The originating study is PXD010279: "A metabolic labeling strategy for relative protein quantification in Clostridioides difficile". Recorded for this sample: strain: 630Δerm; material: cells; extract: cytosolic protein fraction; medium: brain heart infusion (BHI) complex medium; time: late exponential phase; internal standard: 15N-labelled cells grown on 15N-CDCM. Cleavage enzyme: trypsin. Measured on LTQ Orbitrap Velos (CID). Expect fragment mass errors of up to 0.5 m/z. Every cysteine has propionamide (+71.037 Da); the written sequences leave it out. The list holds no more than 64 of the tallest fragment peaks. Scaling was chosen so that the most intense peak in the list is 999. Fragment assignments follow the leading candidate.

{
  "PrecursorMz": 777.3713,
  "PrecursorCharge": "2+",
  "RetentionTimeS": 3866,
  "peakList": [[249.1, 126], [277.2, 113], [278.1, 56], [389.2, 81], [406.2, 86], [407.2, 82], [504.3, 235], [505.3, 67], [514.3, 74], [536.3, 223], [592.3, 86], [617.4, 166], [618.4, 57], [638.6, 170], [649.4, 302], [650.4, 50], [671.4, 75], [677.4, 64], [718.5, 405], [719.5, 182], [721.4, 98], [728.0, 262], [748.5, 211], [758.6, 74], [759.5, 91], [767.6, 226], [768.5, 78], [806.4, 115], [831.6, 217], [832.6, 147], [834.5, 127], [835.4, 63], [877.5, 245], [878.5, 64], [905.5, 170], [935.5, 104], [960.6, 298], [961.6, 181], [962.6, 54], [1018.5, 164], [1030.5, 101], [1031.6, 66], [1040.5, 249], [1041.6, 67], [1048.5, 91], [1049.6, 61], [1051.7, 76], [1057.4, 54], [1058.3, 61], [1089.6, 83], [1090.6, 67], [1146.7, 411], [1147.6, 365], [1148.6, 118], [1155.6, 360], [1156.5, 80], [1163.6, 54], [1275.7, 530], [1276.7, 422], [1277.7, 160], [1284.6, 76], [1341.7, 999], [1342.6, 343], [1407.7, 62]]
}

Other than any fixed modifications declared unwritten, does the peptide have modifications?
No modification to report.

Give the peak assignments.
389.2 (y(3)-H2O), 407.2 (y(3)), 514.3 (b(5)), 536.3 (y(4)), 649.4 (y(5)), 650.4 (y(5) 13C), 671.4 (y(11) 2+), 677.4 (b(6)), 728.0 (y(12) 2+), 748.5 (y(6)), 806.4 (b(7)), 877.5 (y(7)), 878.5 (y(7) 13C), 905.5 (b(8)), 1018.5 (b(9)), 1040.5 (y(8)), 1041.6 (y(8) 13C), 1155.6 (y(9)), 1156.5 (y(9) 13C), 1284.6 (y(10)), 1341.7 (y(11)), 1342.6 (y(11) 13C), 1407.7 (b(12))

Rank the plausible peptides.
VLGEDYEVLEEMK - 0.99

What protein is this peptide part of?
Isoleucine--tRNA ligase (ileS, Q182V2), residues 264 to 276.

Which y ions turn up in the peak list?
y3, y4, y5, y6, y7, y8, y9, y10, y11 and y12.

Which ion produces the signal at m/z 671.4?
m/z 671.4 is labelled y(11) 2+, which refers to the last 11 residues (GEDYEVLEEMK), charge 2+.

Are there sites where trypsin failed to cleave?
Missed sites: 0.